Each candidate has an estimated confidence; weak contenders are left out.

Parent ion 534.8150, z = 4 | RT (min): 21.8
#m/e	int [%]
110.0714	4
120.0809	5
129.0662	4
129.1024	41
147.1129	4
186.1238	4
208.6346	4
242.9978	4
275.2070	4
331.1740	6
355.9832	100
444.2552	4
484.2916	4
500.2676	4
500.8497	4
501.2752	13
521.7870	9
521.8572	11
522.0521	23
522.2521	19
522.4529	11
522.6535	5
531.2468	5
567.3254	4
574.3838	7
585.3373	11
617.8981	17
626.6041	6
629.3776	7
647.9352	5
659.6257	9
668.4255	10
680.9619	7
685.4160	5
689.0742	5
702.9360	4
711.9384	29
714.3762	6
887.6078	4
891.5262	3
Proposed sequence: AGVKQTESTSFLEKKVKKK
Probability: 0.99
Modifications: none | Elemental formula: C95H166N26O29 | Calculated monoisotopic mass: 2135.2314 Da | Intensity explained: 38% | Bond coverage: 12 of 18 | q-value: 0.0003 | Protein: Proteasome subunit alpha type-6 (PSMA6, P60900) | Location: 168-186 | Organism: Homo sapiens | Precursor neutral mass: 2135.231 Da | Order not fixed by the main ion series: V3-Q5, E13-K17
Peaks accounted for: 120.0809 [Imm-F] | 129.0662 [b2] | 129.1024 [y1-H2O] | 147.1129 [y1] | 275.2070 [y2] | 484.2916 [b5] | 500.8497 [y8++] | 567.3254 [b6-H2O] | 574.3838 [y9++] | 585.3373 [b6] | 617.8981 [y10++] | 668.4255 [y11++] | 689.0742 [y18+++] | 702.9360 [y12-H2O++] | 711.9384 [y12++] | 714.3762 [b7] | 887.6078 [y7]

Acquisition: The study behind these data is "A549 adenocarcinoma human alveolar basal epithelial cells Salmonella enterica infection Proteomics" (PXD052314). Organisms in this study: Escherichia coli and Homo sapiens. Sample details: strain: A549; material: cells. Digestion enzyme: none used. The instrument was Orbitrap Exploris 480, and the fragmentation method was HCD.